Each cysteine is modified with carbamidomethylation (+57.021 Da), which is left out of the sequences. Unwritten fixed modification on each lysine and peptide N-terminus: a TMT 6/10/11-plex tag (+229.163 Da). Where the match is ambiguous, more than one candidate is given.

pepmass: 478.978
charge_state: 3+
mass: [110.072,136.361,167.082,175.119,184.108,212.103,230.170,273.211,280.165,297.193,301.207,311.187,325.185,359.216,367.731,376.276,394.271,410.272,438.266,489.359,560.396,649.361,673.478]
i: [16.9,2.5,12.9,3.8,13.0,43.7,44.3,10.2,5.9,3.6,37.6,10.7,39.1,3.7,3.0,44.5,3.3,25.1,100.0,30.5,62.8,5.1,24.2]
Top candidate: AHPNIIALK
P(correct): 0.99
Formula: C61[13C]8H117N15[15N]2O15; Calculated mass: 1433.9124 Da; Bond coverage: 7 of 8; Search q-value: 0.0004; Measured neutral mass: 1433.912 Da; Specificity: one end was not made by the enzyme; Order not shown by the fragments: P3-N4
Annotated peaks: 376.28 = y1 | 489.36 = y2 | 560.40 = y3 | 673.48 = y4 | 301.21 = b1 | 438.27 = b2 | 649.36 = b4 | 325.19 = b4 2+ | 273.21 = a1 | 410.27 = a2 | 184.11 = internal PN-CO | 212.10 = internal PN | 110.07 = H immonium | 230.17 = tag ion

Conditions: The sample was prepared from Homo sapiens. Sample conditions: material: lysate mix of HEK293, K-562, HepG2 cells and placenta; method: kinobeads pull-down, TMT labelled. For digestion, trypsin was used.